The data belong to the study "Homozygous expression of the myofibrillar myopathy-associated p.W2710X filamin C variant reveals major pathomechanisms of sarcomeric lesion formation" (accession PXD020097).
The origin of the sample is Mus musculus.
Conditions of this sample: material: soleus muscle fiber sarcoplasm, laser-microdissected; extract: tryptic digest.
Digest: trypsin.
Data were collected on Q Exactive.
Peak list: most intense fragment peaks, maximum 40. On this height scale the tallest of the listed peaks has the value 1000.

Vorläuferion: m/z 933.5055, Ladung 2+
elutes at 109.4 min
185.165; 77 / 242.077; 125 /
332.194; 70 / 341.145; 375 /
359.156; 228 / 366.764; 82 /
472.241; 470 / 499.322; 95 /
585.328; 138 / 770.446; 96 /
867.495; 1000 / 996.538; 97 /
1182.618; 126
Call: [+57.0215]-DSVLLVWEPPIIDGGAK
Estimated probability: 75%
Alternative assignments: something else (25%)
Peaks accounted for: y9 = 867.495, b4 = 472.241, b3-H2O = 341.145, b3 = 359.156, b5 = 585.328, y11 = 1182.618, b2-H2O = 242.077, y10 = 996.538, y8 = 770.446, y4 = 332.194